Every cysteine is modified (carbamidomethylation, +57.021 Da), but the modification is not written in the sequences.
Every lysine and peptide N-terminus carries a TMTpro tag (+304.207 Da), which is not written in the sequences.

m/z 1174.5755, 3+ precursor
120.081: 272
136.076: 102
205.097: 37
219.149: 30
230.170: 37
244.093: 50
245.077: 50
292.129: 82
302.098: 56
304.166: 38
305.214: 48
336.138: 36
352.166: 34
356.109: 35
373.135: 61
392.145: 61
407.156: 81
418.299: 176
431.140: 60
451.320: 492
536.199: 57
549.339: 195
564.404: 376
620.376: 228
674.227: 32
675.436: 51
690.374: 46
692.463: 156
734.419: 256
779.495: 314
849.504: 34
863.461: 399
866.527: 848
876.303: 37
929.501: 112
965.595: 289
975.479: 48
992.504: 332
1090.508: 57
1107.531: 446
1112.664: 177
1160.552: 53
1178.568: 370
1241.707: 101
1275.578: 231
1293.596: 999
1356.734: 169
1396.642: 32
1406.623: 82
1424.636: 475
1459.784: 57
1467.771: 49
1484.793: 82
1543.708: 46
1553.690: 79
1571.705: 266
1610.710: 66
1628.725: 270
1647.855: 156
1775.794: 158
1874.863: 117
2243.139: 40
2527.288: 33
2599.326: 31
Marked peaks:
  120.081 immonium F
  136.076 immonium Y
  205.097 internal FG
  244.093 internal NE
  245.077 internal ED
  292.129 internal YQ
  302.098 internal DAD
  304.166 internal GFV
  305.214 tag ion
  336.138 internal MFG
  352.166 internal FGF
  373.135 internal NEE
  392.145 internal DEF
  407.156 internal YQD
  418.299 b1
  431.140 internal EDAD
  451.320 y1
  536.199 internal YQDE
  549.339 b2
  564.404 y2
  620.376 b3
  675.436 y3-NH3
  692.463 y3
  734.419 b4
  779.495 y4
  849.504 y5-NH3
  863.461 b5
  866.527 y5
  965.595 y6
  975.479 b6-NH3
  992.504 b6
  1090.508 b7-NH3
  1107.531 b7
  1112.664 y7
  1160.552 b8-H2O
  1178.568 b8
  1241.707 y8
  1275.578 b9-H2O
  1293.596 b9
  1356.734 y9
  1396.642 a10
  1406.623 b10-H2O
  1424.636 b10
  1467.771 y10-NH3
  1484.793 y10
  1543.708 y24-H2O²⁺
  1553.690 b11-H2O
  1571.705 b11
  1610.710 b12-H2O
  1628.725 b12
  1647.855 y11
  1775.794 b13
  1874.863 b14
Possible identities:
  LMANEEDADMFGFVYQDEFVSSQLK (confidence 99%)
Molecular formula: C145[13C]14H239N31[15N]4O50S2
Matched intensity: 95%
Backbone bonds with an ion: 24 of 24
Species: Rattus norvegicus

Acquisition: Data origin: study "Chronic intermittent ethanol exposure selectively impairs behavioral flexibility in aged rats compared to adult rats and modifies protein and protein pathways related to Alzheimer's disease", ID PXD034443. Sample from Rattus norvegicus. Recorded for this sample: material: hippocampus; time: young adult (8 weeks old at start); tmt mix: ethanol gavage and water gavage rats; fraction: 22. Enzyme used for proteolysis: trypsin. Source instrument: Q Exactive HF.